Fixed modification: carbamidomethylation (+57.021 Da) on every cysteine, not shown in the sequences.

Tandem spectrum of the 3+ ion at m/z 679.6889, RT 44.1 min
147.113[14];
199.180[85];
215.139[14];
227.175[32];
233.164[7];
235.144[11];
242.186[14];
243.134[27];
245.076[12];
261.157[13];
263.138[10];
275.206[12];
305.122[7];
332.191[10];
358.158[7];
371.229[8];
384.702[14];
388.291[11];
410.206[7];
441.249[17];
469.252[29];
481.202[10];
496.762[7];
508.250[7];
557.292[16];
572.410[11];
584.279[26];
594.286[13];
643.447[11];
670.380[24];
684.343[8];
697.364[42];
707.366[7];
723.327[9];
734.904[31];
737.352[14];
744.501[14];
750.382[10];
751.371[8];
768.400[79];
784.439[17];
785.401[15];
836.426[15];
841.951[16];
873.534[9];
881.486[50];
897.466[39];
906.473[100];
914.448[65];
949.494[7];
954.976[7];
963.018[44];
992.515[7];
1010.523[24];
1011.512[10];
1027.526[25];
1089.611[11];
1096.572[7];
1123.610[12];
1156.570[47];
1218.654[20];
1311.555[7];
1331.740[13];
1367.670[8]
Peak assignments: 147.113 is y1 +K, 261.157 is y2 +N, 332.191 is y3 +A, 469.252 is y4 +H, 584.279 is y5 +D, 697.364 is y6 +L, 768.400 is y7 +A, 384.702 is y7++, 881.486 is y8 +I, 441.249 is y8++, 1010.523 is y9 +E, 1123.610 is y10 +L, 1367.670 is y12 +N[Deamidated]E, 684.343 is y12++, 954.976 is y17++, 242.186 is b2 +KL, 371.229 is b3 +E, 557.292 is b5 +AD, 670.380 is b6 +I, 785.401 is b7 +N[Deamidated], 914.448 is b8 +E, 1027.526 is b9 +L, 1156.570 is b10 +E, 750.382 is y7-H2O, 751.371 is y7-NH3, 992.515 is y9-H2O, 496.762 is y9-H2O++, 215.139 is internal-LE-CO, 243.134 is internal-LE, 245.076 is internal-N[Deamidated]E, 358.158 is internal-IN[Deamidated]E
Match: KLEADIN[Deamidated]ELEIALDHANK
Conf.: near certain
Formula: C88H145N23O32; Mass error: +1.1 ppm; Share of listed intensity explained: 51%; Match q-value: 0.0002; From protein: Myosin heavy chain, muscle (PSYICH_LOCUS1747, A0A9P0CBR1); Taxon: Psylliodes chrysocephalus; Measured neutral mass: 2036.045 Da

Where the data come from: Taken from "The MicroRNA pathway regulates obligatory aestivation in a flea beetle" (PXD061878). The origin of the sample is Psylliodes chrysocephalus. The sample: material: whole body, adult females (pool of 4). enzyme=trypsin. Instrument = Q Exactive; fragmentation = HCD.